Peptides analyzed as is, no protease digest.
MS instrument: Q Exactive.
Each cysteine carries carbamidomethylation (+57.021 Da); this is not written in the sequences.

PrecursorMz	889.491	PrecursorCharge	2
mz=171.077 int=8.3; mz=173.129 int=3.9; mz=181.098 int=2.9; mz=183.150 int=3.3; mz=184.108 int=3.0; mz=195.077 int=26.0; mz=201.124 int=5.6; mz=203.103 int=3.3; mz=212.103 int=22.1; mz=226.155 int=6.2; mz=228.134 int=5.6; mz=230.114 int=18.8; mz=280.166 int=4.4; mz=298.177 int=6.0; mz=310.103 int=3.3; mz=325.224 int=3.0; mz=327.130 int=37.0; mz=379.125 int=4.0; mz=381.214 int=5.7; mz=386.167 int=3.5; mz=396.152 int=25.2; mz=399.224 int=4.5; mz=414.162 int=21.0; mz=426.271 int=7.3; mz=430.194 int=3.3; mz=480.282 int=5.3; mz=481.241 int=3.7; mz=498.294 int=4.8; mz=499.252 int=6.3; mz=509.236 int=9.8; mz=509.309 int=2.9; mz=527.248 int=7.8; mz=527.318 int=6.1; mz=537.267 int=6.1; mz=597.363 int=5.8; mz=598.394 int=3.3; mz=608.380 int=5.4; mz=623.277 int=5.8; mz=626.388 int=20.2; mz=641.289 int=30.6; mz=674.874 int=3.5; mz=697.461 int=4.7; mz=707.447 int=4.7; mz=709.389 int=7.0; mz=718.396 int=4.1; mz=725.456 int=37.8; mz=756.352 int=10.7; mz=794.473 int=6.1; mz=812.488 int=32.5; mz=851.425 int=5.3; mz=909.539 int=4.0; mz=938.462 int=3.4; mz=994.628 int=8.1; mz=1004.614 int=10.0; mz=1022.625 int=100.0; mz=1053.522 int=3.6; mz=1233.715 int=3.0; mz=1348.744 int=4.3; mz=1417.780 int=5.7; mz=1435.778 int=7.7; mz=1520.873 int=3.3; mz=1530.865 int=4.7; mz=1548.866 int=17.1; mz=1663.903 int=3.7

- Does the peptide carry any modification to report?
  No, nothing to report.

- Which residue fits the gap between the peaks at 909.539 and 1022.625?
  The observed gap, 113.086, agrees with the residue mass of leucine or isoleucine (L/I), 113.084.

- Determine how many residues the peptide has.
  The peptide has 17 residues.

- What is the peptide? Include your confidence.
  KPTVTVVSPLPNDSINP (firm)

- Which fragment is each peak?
  230.114 y2 | 756.352 y7 | 1053.522 y10 | 226.155 b2 | 426.271 b4 | 527.318 b5 | 626.388 b6 | 725.456 b7 | 812.488 b8 | 909.539 b9 | 1022.625 b10 | 1233.715 b12 | 1348.744 b13 | 674.874 b13++ | 1435.778 b14 | 718.396 b14++ | 1548.866 b15 | 212.103 y2-H2O | 527.248 y5-H2O | 641.289 y6-H2O | 851.425 y8-H2O | 509.309 b5-H2O | 608.380 b6-H2O | 707.447 b7-H2O | 794.473 b8-H2O | 1004.614 b10-H2O | 1417.780 b14-H2O | 709.389 b14-H2O++ | 1530.865 b15-H2O | 598.394 a6 | 697.461 a7 | 994.628 a10 | 1520.873 a15 | 173.129 TV-CO internal | 201.124 TV internal | 228.134 IN internal | 280.166 PTV-H2O internal | 298.177 PTV internal | 327.130 PND internal | 399.224 PTVT internal | 414.162 PNDS internal | 430.194 NDSI internal | 498.294 PTVTV internal | 537.267 PLPND internal | 597.363 PTVTVV internal

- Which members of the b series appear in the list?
  b2, b4, b5, b6, b7, b8, b9, b10, b12, b13, b14 and b15.

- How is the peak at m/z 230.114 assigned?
  The ion y2 accounts for m/z 230.114: the last 2 residues (NP), charge 1+.

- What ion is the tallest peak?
  At m/z 1022.625: b10, corresponding to the first 10 residues (KPTVTVVSPL), charge 1+.